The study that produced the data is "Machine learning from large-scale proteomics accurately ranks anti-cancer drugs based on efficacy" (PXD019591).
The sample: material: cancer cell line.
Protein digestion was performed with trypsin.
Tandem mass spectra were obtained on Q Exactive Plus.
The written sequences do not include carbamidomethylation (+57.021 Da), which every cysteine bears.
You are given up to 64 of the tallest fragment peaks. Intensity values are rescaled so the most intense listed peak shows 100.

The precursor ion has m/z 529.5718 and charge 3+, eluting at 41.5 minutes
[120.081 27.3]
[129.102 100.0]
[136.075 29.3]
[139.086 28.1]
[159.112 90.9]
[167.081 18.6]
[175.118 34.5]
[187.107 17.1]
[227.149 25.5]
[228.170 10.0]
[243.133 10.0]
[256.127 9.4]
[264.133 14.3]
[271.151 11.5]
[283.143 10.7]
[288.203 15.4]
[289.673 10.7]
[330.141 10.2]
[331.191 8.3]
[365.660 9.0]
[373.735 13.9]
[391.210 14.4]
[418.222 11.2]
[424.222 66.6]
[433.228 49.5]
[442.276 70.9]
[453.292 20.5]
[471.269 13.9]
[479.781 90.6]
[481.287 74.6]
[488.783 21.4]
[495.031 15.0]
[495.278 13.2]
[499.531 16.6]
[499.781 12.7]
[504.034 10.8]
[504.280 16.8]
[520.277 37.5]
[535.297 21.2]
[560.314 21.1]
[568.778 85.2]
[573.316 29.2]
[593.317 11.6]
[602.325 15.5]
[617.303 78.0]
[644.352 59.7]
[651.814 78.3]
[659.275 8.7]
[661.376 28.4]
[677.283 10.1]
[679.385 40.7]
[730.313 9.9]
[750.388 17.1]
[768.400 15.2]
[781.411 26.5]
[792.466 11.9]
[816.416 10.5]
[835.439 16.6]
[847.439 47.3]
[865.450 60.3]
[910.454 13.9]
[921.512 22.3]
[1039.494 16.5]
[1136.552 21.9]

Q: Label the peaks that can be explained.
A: 175.12 y1 +R, 442.28 y4 +PIG, 573.32 y5 +M, 644.35 y6 +A, 781.41 y7 +H, 391.21 y7^2, 910.45 y8 +E, 1039.49 y9 +E, 1136.55 y10 +P, 568.78 y10^2, 617.30 y11^2 +P, 187.11 b2 +SV, 651.81 y12-H3PO4^2, 256.13 b3-H3PO4, 159.11 a2

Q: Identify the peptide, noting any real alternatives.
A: SVS[Phospho]PPEEHAMPIGR
Match confidence: 99%

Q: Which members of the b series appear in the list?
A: b2.

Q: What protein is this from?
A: Transcription factor ETV6 (ETV6, P41212), residues 321 to 334.

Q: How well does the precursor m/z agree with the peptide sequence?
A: Calculation gives m/z 529.5726, hence an error of -1.5 ppm.